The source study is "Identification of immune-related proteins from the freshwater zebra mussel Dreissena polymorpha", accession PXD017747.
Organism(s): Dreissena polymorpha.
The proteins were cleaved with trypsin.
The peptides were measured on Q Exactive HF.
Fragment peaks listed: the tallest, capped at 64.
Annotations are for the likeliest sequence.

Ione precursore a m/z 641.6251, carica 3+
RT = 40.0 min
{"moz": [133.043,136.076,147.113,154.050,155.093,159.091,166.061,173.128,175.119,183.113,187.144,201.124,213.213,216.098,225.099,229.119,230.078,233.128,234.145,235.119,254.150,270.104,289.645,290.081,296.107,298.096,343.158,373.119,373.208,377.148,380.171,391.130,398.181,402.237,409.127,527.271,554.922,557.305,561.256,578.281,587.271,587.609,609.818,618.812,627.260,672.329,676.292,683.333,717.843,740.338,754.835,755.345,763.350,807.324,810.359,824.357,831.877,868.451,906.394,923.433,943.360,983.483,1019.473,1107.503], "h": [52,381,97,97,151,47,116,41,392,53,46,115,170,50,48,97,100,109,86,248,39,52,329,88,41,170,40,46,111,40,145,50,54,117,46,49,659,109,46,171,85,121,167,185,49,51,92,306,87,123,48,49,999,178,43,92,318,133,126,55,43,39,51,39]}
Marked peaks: y1 +R = 175.12, y4 +C[Carbamidomethyl]SR = 578.28, y4++ = 289.65, y6 +MD = 824.36, y10++ = 618.81, y11++ +E = 683.33, y12++ +C[Carbamidomethyl] = 763.35, y13++ +H = 831.88, y13+++ = 554.92, y14+++ +P = 587.27, b3 +YPH = 398.18, y4-NH3 = 561.26, y6-NH3 = 807.32, y7-NH3 = 906.39, y8-NH3 = 1019.47, y12-NH3++ = 754.84, b3-H2O = 380.17, a2 = 233.13, int. TV-CO = 173.13, int. TV-H2O = 183.11, int. TV = 201.12, int. PH = 235.12, int. HC[Carbamidomethyl]-CO = 270.10, int. C[Carbamidomethyl]E = 290.08, int. HC[Carbamidomethyl] = 298.10, int. C[Carbamidomethyl]ET-H2O = 373.12, int. C[Carbamidomethyl]ET = 391.13, imm(C(cam)) = 133.04, imm(Y) = 136.08, y14+++ iso1 = 587.61
Shortlist:
  YPHC[Carbamidomethyl]ETVLVMDC[Carbamidomethyl]SRR: 99%
Formula: C79H127N25O25S3
Matched intensity: 68%
Backbone bonds with an ion: 8 of 14
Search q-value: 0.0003
Taxon: Dreissena polymorpha